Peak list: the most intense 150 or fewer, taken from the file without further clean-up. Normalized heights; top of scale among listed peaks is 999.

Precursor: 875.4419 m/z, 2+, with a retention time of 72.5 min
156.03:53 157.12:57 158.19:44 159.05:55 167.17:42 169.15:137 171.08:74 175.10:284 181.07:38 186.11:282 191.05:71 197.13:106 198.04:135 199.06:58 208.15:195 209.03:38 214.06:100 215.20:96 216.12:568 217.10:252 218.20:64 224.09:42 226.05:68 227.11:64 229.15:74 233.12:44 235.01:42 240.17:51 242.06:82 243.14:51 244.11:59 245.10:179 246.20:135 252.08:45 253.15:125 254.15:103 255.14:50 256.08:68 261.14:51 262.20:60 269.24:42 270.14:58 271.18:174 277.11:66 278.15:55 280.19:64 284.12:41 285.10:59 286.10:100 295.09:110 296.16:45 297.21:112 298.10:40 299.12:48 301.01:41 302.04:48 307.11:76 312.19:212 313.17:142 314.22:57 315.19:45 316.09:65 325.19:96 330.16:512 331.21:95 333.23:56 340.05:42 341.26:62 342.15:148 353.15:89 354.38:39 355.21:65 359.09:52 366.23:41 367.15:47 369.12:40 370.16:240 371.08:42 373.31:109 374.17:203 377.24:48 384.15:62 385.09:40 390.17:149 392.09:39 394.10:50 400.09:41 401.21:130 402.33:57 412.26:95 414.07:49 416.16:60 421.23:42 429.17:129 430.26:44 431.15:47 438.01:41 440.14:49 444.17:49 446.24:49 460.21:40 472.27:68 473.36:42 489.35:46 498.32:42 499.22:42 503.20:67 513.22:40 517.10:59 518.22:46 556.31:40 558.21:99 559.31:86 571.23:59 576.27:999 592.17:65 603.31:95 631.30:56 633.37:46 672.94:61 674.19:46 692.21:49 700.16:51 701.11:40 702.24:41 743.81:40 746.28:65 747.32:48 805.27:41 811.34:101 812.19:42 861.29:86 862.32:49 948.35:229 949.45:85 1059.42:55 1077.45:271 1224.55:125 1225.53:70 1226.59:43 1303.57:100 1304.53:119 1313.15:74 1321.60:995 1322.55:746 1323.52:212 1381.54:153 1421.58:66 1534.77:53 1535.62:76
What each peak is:
175.10: y1 +R
333.23: y3 +SA
390.17: y4 +G
489.35: y5 +V
576.27: y6 +S
861.29: y9 +GID
948.35: y10 +S
1077.45: y11 +E
1224.55: y12 +F
1321.60: y13 +P
1534.77: y15 +NV
216.12: b2 +SK
330.16: b3 +N
429.17: b4 +V
157.12: y1-18
316.09: y3-17
558.21: y6-18
1303.57: y13-18
1304.53: y13-17
198.04: b2-18
312.19: b3-18
412.26: b4-17
401.21: a4
498.32: a5
430.26: b4+i
862.32: y9+i
949.45: y10+i
1225.53: y12+i
1322.55: y13+i
First choice: SKNVPFESGIDSVGSAR
Probability: 99%
Modified residues: none | Molecular formula: C74H120N22O27 | Calculated mass: 1748.8693 Da | Precursor mass error: -0.0 ppm | Explained intensity: 43% | Bond coverage: 12 of 16 | Protein's organism: Escherichia coli | Neutral mass: 1748.869 Da | Residues whose order the peaks leave open: S1-K2, G9-D11, S15-A16

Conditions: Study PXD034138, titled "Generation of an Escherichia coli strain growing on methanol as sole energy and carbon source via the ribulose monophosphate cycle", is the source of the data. In terms of species, the sample is from Escherichia coli. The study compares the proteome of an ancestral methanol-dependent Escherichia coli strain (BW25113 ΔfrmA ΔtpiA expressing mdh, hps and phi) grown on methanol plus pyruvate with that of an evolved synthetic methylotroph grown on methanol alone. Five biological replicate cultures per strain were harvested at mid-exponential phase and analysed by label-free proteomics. Recorded for this sample: material: cells. Enzyme used for proteolysis: trypsin. The peptides were measured on Orbitrap Fusion Lumos. Fragment tolerance: 0.5 m/z.